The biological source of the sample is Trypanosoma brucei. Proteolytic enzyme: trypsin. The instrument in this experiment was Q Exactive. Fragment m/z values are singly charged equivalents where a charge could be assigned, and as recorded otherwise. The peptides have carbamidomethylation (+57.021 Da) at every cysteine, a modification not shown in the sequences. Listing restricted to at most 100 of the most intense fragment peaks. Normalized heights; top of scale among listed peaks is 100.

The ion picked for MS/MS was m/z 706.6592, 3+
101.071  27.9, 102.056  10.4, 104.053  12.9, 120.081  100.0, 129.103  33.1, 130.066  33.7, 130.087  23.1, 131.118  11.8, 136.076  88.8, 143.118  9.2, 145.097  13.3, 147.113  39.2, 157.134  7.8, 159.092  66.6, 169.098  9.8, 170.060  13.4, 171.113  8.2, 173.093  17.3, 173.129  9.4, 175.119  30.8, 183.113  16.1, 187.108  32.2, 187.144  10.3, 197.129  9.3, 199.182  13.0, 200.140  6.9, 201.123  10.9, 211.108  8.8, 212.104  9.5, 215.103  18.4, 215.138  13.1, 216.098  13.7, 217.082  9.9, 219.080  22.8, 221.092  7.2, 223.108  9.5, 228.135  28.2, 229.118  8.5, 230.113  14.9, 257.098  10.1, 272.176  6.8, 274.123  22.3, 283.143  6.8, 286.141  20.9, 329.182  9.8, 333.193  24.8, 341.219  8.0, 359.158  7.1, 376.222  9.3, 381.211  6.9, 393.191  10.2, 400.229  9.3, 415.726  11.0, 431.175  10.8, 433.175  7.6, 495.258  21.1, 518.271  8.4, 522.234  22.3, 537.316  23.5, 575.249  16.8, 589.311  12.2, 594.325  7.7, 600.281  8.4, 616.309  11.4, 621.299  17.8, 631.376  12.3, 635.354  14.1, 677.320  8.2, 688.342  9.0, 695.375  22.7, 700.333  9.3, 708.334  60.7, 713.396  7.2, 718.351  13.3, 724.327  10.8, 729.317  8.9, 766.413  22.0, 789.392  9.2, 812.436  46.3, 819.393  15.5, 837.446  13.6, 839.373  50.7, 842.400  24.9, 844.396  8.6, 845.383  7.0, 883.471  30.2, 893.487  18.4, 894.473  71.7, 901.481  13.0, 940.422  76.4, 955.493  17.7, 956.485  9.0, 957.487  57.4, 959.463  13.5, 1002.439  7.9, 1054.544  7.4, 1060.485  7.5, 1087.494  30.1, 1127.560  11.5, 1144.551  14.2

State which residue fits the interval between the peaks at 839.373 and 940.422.
Gap of 101.049 observed, consistent with residue mass 101.048 for threonine (T).

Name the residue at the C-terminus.
R = arginine.

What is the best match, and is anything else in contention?
DVAM(ox)AALTNQFTMSVESMR [0.99]

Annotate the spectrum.
101.071  immonium Q
102.056  immonium E
104.053  immonium M
120.081  immonium F
175.119  y1+
187.108  a2+
215.103  b2+
286.141  b3+
329.182  int(LTN)
393.191  y3+
433.175  b4+
522.234  y4+
575.249  b6+
621.299  y5+
708.334  y6+
839.373  y7+
940.422  y8+
1087.494  y9+